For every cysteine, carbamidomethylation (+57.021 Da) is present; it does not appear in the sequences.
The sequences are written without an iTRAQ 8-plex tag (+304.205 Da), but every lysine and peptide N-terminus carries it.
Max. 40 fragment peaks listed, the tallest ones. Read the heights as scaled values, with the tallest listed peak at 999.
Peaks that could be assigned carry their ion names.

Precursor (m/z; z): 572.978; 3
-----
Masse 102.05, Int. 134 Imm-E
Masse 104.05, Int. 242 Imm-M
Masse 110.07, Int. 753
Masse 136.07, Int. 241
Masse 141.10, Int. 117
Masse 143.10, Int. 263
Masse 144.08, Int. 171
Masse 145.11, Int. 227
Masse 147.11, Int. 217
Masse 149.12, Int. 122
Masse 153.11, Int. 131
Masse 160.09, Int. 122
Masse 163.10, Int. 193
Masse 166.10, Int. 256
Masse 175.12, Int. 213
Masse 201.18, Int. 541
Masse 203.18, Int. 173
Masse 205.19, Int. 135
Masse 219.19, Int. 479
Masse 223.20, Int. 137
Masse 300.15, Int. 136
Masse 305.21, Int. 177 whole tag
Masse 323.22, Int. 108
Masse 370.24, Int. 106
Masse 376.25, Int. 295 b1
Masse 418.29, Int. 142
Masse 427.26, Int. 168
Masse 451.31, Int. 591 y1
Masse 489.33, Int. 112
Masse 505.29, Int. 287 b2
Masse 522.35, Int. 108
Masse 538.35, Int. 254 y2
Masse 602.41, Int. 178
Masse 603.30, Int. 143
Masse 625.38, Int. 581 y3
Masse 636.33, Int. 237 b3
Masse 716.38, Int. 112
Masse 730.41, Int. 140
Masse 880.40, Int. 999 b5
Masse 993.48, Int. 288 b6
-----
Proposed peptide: AEMEDLVSSK
Posterior probability: 0.99
Theoretical neutral mass: 1715.9225 Da; Share of listed intensity explained: 41%; Bonds covered: 8 of 9; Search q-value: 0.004

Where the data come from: The proteins were cleaved with trypsin. The measurements were made on Q Exactive.